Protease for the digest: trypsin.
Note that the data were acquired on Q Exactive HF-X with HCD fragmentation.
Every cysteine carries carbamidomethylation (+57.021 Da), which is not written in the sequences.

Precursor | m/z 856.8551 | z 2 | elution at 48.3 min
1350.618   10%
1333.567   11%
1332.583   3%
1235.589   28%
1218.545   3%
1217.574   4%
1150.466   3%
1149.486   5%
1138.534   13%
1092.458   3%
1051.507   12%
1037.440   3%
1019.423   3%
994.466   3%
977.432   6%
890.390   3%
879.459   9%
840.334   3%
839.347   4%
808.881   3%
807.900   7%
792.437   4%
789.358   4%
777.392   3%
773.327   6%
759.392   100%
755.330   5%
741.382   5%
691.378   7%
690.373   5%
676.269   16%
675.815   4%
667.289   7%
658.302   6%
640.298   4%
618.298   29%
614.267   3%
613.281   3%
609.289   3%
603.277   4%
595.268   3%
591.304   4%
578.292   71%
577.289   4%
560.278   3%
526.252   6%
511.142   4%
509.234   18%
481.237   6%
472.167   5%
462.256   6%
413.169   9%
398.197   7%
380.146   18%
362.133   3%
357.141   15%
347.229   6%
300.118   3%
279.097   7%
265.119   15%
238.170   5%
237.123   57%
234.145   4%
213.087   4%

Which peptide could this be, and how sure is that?
#1 TYDPSGDSTLPT[Phospho]CSK[Label:2H(4)]	good, 95%

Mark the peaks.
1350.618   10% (y13-H3PO4)
1333.567   11% (y12)
1332.583   3% (none)
1235.589   28% (y12-H3PO4)
1218.545   3% (none)
1217.574   4% (none)
1150.466   3% (none)
1149.486   5% (y10)
1138.534   13% (y11-H3PO4)
1092.458   3% (y9)
1051.507   12% (y10-H3PO4)
1037.440   3% (b10)
1019.423   3% (b10-H2O)
994.466   3% (none)
977.432   6% (y8)
890.390   3% (y7)
879.459   9% (y8-H3PO4)
840.334   3% (none)
839.347   4% (none)
808.881   3% (none)
807.900   7% (none)
792.437   4% (none)
789.358   4% (y6)
777.392   3% (none)
773.327   6% (none)
759.392   100% (none)
755.330   5% (none)
741.382   5% (none)
691.378   7% (y6-H3PO4)
690.373   5% (none)
676.269   16% (y5)
675.815   4% (y13-H3PO4^2)
667.289   7% (y12^2)
658.302   6% (none)
640.298   4% (none)
618.298   29% (y12-H3PO4^2)
614.267   3% (none)
613.281   3% (none)
609.289   3% (none)
603.277   4% (none)
595.268   3% (none)
591.304   4% (none)
578.292   71% (y5-H3PO4)
577.289   4% (none)
560.278   3% (none)
526.252   6% (y10-H3PO4^2)
511.142   4% (none)
509.234   18% (none)
481.237   6% (y4-H3PO4)
472.167   5% (none)
462.256   6% (none)
413.169   9% (none)
398.197   7% (y3)
380.146   18% (b3)
362.133   3% (b3-H2O)
357.141   15% (int DPSG)
347.229   6% (none)
300.118   3% (int DPS)
279.097   7% (int YD)
265.119   15% (b2)
238.170   5% (y2)
237.123   57% (a2)
234.145   4% (none)
213.087   4% (int DP)

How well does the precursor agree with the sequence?
The deviation from the calculated m/z of 856.8548 is +0.4 ppm.